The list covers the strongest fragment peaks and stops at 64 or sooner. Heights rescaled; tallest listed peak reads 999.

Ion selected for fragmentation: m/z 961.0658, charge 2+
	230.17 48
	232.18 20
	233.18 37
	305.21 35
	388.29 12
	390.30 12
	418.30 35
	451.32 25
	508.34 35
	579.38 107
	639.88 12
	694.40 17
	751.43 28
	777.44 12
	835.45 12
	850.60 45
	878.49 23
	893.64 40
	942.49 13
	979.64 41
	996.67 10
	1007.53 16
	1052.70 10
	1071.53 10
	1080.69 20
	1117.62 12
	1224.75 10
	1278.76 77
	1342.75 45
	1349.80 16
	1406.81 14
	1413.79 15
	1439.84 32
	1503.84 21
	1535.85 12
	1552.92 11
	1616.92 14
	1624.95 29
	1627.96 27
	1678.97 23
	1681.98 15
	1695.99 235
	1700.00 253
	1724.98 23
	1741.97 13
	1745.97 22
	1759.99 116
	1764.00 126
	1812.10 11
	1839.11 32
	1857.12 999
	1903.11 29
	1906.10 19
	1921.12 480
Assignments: 451.32 [y1 +K(tmtpro)] | 508.34 [y2 +G] | 579.38 [y3 +A] | 694.40 [y4 +D] | 942.49 [y6 +TM(ox)] | 1071.53 [y7 +E] | 1503.84 [y8 +K(tmtpro)] | 418.30 [b1 +(tmtpro)-L] | 850.60 [b2 +K(tmtpro)] | 979.64 [b3 +E] | 1080.69 [b4 +T] | 1342.75 [b6 +M(ox)D] | 1413.79 [b7 +A] | 777.44 [y5-CH4SO] | 878.49 [y6-CH4SO] | 1007.53 [y7-CH4SO] | 1439.84 [y8-CH4SO] | 1278.76 [b6-CH4SO] | 1349.80 [b7-CH4SO] | 1406.81 [b8-CH4SO] | 390.30 [a1] | 1052.70 [a4] | 1921.12 [prec] | 305.21 [tag ion]
Rank 1: (tmtpro)-LK(tmtpro)ETM(ox)DAGK(tmtpro)
Posterior probability: 0.90
Molecular formula: C65[13C]21H148N14[15N]6O25S
Calculated monoisotopic mass: 1920.1172 Da
Error: -0.1 ppm
Explained intensity: 34%
Backbone bonds with an ion: 8 of 8
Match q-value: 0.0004
From protein: Adenylate kinase 3 (AK2, A0A9F2RBZ2)
Precursor neutral mass: 1920.117 Da
Stretches of unproven order: none

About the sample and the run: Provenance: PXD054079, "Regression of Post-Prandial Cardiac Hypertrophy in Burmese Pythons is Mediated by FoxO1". Organism(s): Python bivittatus. The sample: material: heart ventricle tissue; mixed: pooled feeding timepoints (TMT multiplex). Protein digestion was performed with trypsin. Measured on Q Exactive HF-X. Processing: isotope clusters collapsed and converted to charge 1; other peaks left as measured.